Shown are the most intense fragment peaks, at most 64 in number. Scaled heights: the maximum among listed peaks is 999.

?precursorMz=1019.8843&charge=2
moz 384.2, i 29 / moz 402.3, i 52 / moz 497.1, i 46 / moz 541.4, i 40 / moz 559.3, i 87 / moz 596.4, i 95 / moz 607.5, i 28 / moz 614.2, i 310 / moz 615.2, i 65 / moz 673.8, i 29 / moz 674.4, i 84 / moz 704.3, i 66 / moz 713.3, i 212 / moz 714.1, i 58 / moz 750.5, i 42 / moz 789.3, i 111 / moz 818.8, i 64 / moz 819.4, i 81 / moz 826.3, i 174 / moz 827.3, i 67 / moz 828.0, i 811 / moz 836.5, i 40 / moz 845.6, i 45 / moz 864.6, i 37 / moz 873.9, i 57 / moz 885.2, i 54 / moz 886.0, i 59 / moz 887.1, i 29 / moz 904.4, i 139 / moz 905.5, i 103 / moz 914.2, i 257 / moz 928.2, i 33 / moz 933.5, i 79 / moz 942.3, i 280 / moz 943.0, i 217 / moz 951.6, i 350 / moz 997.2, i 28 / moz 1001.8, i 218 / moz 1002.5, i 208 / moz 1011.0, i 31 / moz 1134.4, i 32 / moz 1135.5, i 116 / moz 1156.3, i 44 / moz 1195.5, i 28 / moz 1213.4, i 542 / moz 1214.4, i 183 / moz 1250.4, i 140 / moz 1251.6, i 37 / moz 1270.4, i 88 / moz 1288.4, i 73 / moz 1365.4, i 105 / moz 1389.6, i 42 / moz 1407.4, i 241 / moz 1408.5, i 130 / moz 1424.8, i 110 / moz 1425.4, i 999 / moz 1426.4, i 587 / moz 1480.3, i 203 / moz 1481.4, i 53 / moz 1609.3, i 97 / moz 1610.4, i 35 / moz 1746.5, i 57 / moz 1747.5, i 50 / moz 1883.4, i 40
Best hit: VIGDGGDPDGHDDDDEHHH
Assignment confidence: almost certain, 99%
Modified residues: none
Precursor error: -7.1 ppm
Backbone bonds with an ion: 13 of 18
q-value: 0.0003
Measured neutral mass: 2037.754 Da
Stretches of unproven order: V1-I2, G5-D7, P8-D9, H11-D12
Interpreted peaks: 1425.4 [y12], 828.0 [y15^2], 1426.4 [y12 M+1], 1213.4 [y10], 614.2 [b7], 942.3 [b18^2], 914.2 [y17^2], 1407.4 [y12-H2O], 713.3 [y12^2], 1002.5 [b11-H2O], 1480.3 [b15], 1214.4 [y10 M+1], 826.3 [b9], 1250.4 [b13], 904.4 [y7], 1408.5 [y12-H2O M+1], 1135.5 [b12], 789.3 [y6], 1365.4 [b14], 905.5 [y7 M+1], 1609.3 [b16], 596.4 [b7-H2O], 559.3 [y4], 674.4 [y5 or b14-H2O^2], 827.3 [b9 M+1], 704.3 [y12-H2O^2], 615.2 [b7 M+1], 818.8 [y15-H2O^2], 1746.5 [b17], 873.9 [b17^2], 885.2 [y16^2], 1481.4 [b15 M+1], 1747.5 [b17 M+1], 1156.3 [y9], 1610.4 [b16 M+1], 1011.0 [prec-H2O^2], 1195.5 [y10-H2O]

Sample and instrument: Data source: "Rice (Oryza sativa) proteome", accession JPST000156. The sample was obtained from Oryza sativa. Tryptic digests of cultured rice cell proteins, optionally fractionated by SCX or IEF; nanoLC-MS/MS on an LTQ Orbitrap hybrid ion trap-orbitrap. Recorded for this sample: material: undifferentiated cultured cells; extract: tryptic digest; fraction: IEF fraction 1. Digestion was done with trypsin. Measured on LTQ Orbitrap. Fragment m/z values are accurate only to about 0.5.